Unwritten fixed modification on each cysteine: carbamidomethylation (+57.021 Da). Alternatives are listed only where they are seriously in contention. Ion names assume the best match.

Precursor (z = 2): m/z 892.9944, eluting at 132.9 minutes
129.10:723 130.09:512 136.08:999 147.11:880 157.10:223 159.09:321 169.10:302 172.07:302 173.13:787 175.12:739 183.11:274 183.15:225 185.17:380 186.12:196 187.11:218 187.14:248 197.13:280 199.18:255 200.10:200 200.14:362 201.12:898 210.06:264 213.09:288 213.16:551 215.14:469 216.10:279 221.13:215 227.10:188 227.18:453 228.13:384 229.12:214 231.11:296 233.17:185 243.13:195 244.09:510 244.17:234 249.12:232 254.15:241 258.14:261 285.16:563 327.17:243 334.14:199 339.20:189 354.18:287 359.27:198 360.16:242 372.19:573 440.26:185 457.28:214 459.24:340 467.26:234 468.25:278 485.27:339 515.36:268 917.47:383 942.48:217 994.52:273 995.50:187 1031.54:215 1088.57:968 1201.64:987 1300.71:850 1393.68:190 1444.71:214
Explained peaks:
147.11,y1+
359.27,y3+
515.36,y5+
459.24,y9++
1031.54,y10+
1088.57,y11+
1201.64,y12+
1300.71,y13+
201.12,b2+
258.14,b3+
372.19,b4+
485.27,b5+
129.10,y1-H2O+
130.09,y1-NH3+
183.11,b2-H2O+
354.18,b4-H2O+
467.26,b5-H2O+
468.25,b5-NH3+
173.13,a2+
457.28,a5+
285.16,int(IGN)
Match: SIGNIVLGNDASEGVLVK (99%)
Matched intensity: 45%
Bond coverage: 11 of 17
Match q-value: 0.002
Taxon: Caenorhabditis elegans
Observed mass: 1783.974 Da
Termini: one end was not made by the enzyme
Residues the ladder does not order: S1-I2, D10-E13, G14-V15, L16-V17

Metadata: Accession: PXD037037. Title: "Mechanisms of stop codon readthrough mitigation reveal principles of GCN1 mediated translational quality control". The study covers Caenorhabditis elegans and Homo sapiens. Protein digestion was performed with trypsin. Acquired on Q Exactive HF with HCD.